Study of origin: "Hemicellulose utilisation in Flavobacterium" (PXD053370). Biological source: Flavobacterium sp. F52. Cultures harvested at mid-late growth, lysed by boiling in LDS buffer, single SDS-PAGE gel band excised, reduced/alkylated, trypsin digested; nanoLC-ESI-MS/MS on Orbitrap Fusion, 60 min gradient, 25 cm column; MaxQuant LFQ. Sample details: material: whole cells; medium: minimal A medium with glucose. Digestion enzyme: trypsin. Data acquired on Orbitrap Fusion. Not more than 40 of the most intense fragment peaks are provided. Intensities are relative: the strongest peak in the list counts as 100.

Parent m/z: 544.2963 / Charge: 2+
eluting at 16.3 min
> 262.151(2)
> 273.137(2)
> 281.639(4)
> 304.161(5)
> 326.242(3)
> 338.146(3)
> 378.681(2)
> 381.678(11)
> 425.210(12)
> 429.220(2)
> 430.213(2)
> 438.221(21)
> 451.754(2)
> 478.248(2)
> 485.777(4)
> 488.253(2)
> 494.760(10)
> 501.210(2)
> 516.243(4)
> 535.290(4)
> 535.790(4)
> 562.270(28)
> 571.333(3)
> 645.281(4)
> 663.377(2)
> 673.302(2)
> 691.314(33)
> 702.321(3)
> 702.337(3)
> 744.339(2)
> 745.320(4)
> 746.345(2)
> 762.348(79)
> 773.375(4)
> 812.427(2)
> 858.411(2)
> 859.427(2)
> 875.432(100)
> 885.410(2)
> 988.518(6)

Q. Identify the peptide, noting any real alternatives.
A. VIIAEHYSR
P(correct): 99%

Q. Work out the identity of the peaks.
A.
262.151  y2
425.210  y3
562.270  y4
281.639  y4(2+)
691.314  y5
762.348  y6
381.678  y6(2+)
875.432  y7
438.221  y7(2+)
988.518  y8
494.760  y8(2+)
326.242  b3
663.377  b6
673.302  y5-H2O
744.339  y6-H2O
745.320  y6-NH3
858.411  y7-NH3
429.220  y7-H2O(2+)
535.290  prec-H2O(2+)
535.790  prec-NH3(2+)
338.146  int. AEH
501.210  int. AEHY

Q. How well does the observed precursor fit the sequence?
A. theoretical_mz=544.2984; error=-3.8 ppm.

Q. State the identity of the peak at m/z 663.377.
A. The ion b6 accounts for m/z 663.377: the first 6 residues (VIIAEH), charge 1+.

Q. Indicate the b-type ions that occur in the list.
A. b3 and b6.

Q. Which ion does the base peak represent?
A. That's y7 at m/z 875.432, in other words the last 7 residues (IAEHYSR), charge 1+.